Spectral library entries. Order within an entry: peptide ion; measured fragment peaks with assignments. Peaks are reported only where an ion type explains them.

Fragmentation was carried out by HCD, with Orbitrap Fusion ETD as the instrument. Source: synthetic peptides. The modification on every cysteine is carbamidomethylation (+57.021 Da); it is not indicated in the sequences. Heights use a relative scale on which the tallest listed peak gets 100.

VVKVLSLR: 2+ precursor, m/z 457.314
171.149=55(a2) 175.119=17(y1)
183.113=3(LS-H2O internal) 199.144=17(b2)
201.123=5(LS internal) 228.170=11(VK internal)
288.203=4(y2) 327.239=7(b3)
349.732=16(y6-NH3++) 358.246=80(y6++)
370.253=9(b7++) 375.235=14(y3)
407.779=20(y7++) 426.308=12(b4)
488.319=65(y4) 587.388=99(y5)
715.485=100(y6) 814.548=8(y7)
Est. probability: 0.99

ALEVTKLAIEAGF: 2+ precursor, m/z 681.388
120.081=74(imm(F)) 157.133=75(a2)
166.086=96(y1) 185.128=84(b2)
201.124=14(VT internal) 215.138=24(LE-CO internal)
223.108=100(y2) 243.134=16(LE internal)
294.145=26(y3) 314.171=62(b3)
413.239=17(b4) 514.287=15(b5)
737.450=15(b7-H2O) 755.473=35(b7)
826.511=49(b8) 827.504=18(b8 13C)
939.599=28(b9) 949.547=39(y9)
950.535=13(y9 13C) 1048.591=23(y10)
1068.626=21(b10) 1177.650=21(y11)
Est. probability: 0.99

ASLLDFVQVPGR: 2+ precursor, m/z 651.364
120.081=13(imm(F)) 155.082=2(PG internal)
159.076=5(b2) 173.128=2(SL-CO internal)
175.119=10(y1) 199.180=8(LL-CO internal)
201.124=9(SL internal) 227.175=8(LL internal)
228.134=2(VQ internal) 229.118=3(LD internal)
232.142=2(y2) 254.150=52(b3-H2O)
272.159=21(b3) 312.165=2(y3-NH3)
329.193=62(y3) 342.202=7(LLD internal)
357.248=3(a4) 376.190=3(LDF internal)
385.247=8(b4) 428.262=24(y4)
482.263=6(b5-H2O) 500.272=8(b5)
539.294=3(y5-NH3) 556.320=42(y5)
629.334=6(b6-H2O) 655.388=40(y6)
728.398=2(b7-H2O) 746.402=6(b7)
802.457=47(y7) 874.462=2(b8)
917.483=100(y8) 1030.567=33(y9)
Est. probability: 0.99